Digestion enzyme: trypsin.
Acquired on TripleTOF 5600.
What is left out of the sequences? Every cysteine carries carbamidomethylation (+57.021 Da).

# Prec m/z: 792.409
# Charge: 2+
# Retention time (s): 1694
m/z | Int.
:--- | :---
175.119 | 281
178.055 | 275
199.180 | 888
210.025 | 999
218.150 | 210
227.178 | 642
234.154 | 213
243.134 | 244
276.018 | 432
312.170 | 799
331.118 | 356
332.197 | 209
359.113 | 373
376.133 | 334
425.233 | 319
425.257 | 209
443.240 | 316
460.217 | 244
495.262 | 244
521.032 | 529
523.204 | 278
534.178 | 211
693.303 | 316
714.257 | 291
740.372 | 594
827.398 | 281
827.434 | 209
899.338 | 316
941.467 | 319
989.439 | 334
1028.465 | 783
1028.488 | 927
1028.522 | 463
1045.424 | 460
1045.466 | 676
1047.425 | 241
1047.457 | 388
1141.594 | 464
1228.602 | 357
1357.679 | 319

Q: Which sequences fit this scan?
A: LLESISNSSNNIHR - secure

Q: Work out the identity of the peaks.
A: 175.119: y1 +R, 425.257: y3 +IH, 740.372: y6 +SNN, 827.398: y7 +S, 941.467: y8 +N, 1028.488: y9 +S, 1141.594: y10 +I, 1228.602: y11 +S, 227.178: b2 +LL, 425.233: b4-18, 199.180: a2

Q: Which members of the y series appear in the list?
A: y1, y3, y6, y7, y8, y9, y10 and y11.

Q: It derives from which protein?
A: Protein maelstrom homolog (Mael, Q8BVN9), residues 396 to 409.

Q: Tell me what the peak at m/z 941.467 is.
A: The ion observed at m/z 941.467 is y8. It represents the last 8 residues (NSSNNIHR), charge 1+.

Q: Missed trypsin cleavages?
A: No.